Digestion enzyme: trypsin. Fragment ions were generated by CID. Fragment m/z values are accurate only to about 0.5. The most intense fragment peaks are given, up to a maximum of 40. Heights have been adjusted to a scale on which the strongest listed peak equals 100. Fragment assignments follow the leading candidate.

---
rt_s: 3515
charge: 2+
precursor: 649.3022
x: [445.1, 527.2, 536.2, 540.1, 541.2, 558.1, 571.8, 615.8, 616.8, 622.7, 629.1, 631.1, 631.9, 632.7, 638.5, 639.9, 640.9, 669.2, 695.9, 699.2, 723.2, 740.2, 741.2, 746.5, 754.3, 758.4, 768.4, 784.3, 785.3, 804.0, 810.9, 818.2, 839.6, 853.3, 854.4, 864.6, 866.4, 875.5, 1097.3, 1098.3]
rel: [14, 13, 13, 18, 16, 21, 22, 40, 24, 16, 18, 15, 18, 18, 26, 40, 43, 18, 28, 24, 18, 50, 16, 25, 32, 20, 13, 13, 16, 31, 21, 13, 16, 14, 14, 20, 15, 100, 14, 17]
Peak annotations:
540.1  y4
669.2  y5
740.2  y6
853.3  y7
1097.3  y9
445.1  b4
558.1  b5
629.1  b6
723.2  y6-NH3
639.9  parent-H2O^2
741.2  y6 isotope
Top candidate: LSDELAEDMFK (almost certain)
Elemental formula: C56H88N12O21S
Calculated monoisotopic mass: 1296.5908 Da
Share of listed intensity explained: 26%
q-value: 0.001
Residues the ladder does not order: L1-S2, D3-E4, D8-K11